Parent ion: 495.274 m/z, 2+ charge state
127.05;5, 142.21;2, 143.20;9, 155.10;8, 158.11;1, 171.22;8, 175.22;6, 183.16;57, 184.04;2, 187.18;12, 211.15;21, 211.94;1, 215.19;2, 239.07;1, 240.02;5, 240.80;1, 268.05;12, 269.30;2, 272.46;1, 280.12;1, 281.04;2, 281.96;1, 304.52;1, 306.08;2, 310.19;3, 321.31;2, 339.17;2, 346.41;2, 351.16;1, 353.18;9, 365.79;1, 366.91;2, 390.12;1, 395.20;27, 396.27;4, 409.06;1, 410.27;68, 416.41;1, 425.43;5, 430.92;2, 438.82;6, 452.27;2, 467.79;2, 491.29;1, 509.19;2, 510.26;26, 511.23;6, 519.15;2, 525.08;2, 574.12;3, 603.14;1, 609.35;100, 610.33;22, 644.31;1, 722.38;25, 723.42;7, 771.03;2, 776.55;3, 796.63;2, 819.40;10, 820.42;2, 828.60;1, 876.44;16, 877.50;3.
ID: LGPIVDGYR 0.99
PTMs: none; Chemical formula: C45H72N12O13; Monoisotopic mass: 988.5342 Da; Share of listed intensity explained: 66%; Neutral mass: 988.533 Da; Stretches of unproven order: G7-Y8
Ions assigned:
mz,ion
143.20,a2
171.22,b2
175.22,y1
268.05,b3
395.20,y3
396.27,y3 M+1
410.27,y7++
438.82,y8++
452.27,a5
510.26,y4
511.23,y4 M+1
609.35,y5
610.33,y5 M+1
722.38,y6
723.42,y6 M+1
819.40,y7
820.42,y7 M+1
876.44,y8
877.50,y8 M+1

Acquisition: The origin of the sample is Methylorubrum extorquens PA1. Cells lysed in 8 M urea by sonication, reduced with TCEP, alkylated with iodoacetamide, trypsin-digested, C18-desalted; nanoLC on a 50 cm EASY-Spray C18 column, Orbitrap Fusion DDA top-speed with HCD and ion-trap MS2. Proteins were proteolysed with trypsin. The measurements used Orbitrap Fusion as the mass spectrometer and HCD for fragmentation. Fragments were measured at unit resolution, so match them within 0.5 m/z.